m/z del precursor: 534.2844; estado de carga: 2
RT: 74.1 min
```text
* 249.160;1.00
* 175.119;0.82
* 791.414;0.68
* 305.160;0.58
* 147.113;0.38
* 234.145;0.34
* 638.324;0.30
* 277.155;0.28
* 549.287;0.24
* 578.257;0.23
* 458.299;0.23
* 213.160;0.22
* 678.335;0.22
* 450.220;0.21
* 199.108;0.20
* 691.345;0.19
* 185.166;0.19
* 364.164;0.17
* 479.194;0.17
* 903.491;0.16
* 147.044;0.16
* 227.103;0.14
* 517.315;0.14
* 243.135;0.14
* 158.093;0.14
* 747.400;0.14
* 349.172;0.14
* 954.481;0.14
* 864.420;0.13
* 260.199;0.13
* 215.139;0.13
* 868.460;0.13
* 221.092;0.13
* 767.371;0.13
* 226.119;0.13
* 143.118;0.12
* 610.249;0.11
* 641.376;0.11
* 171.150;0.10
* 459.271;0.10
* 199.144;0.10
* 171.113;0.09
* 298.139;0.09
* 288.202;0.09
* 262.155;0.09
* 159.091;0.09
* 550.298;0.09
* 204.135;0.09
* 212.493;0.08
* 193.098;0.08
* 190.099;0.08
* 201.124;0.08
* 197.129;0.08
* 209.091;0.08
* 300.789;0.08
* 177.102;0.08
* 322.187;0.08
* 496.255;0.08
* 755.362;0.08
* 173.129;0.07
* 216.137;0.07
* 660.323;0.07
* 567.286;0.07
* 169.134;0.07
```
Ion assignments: 147.113 [y1 +K] | 234.145 [y2 +S] | 349.172 [y3 +D] | 450.220 [y4 +T] | 549.287 [y5 +V] | 678.335 [y6 +E] | 791.414 [y7 +L] | 954.481 [y8 +Y] | 277.155 [b2 +LY] | 216.137 [y2-H2O] | 660.323 [y6-H2O] | 249.160 [a2]
Interpretation: LYLEVTDSK
Confidence: 99%
Formula: C48H78N10O17
Bonds covered: 8 of 8
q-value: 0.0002
Protein: General vesicular transport factor p115 (Uso1, P41542)
Measured neutral mass: 1066.554 Da

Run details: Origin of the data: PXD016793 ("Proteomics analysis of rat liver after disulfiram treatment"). The sample material stems from Rattus norvegicus. The study asks how long-term dietary disulfiram changes the liver proteome in relation to its anti-obesity effects. Male Sprague-Dawley rats were fed standard diet alone or supplemented with a low or high dose of disulfiram for 12 weeks (8 per group). Livers were analysed by label-free proteomics. Sample details: strain: Sprague-Dawley; material: liver; treatment: disulfiram; dose: 100 mg/kg body weight; medium: standard diet; time: 12 weeks. The protease used was trypsin. Instrument: Q Exactive (fragmentation by HCD).